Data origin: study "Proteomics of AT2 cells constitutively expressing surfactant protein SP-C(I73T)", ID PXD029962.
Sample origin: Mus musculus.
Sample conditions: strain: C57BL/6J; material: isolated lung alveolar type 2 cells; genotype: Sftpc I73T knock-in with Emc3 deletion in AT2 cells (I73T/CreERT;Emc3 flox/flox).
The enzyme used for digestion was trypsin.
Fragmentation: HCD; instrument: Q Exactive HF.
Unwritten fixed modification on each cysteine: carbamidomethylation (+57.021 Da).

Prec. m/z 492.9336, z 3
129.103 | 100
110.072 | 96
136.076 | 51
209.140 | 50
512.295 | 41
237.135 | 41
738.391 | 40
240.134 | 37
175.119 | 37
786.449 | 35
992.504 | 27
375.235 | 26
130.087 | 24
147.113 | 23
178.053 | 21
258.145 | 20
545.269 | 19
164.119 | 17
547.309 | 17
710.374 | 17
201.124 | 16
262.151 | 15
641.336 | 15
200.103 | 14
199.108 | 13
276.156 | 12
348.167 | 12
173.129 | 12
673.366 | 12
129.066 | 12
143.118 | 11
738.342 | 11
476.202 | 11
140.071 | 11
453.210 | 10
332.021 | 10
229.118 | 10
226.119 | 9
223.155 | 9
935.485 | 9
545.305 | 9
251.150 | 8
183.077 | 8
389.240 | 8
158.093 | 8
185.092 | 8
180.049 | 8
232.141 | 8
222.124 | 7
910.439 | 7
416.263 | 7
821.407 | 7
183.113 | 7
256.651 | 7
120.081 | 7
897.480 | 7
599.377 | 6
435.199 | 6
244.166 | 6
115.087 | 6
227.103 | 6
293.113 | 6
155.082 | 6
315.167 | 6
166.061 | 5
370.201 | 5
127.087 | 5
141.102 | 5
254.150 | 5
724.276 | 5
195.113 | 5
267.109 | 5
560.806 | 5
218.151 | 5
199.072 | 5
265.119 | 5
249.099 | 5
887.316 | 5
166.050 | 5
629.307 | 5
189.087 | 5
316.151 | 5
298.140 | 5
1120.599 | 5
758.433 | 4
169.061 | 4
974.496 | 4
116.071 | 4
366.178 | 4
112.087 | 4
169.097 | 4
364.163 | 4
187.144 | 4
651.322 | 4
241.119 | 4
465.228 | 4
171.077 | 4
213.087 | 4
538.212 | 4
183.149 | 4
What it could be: {"GAVEKGPQYGTLEK": "90%"}
PTMs: none
Elemental formula: C65H105N17O22
Matched intensity: 30%
Backbone bonds with an ion: 9 of 13
Order not fixed by the main ion series: G1-A2, V3-E4, P7-Q8, G10-T11
Assignments:
  129.10 y1-H2O
  136.08 imm. Y
  237.14 y4-NH3²⁺
  992.50 y9
  130.09 y1-NH3
  147.11 y1
  258.15 y2-H2O
  547.31 y5
  710.37 y6
  276.16 y2
  129.07 b2
  935.49 y8
  389.24 y3
  821.41 y7-NH3
  315.17 internal EKG
  560.81 y10²⁺
  1120.60 y10
  974.50 y9-H2O
Likely also present: HVESIGDPEHISR, 3+, precursor 492.58. Ions: y1 175.12, y2 262.15, b3 366.18, y3 375.24, b4 453.21, y4 512.30, y5 641.34, b7 738.34, y6 738.39, y8 910.44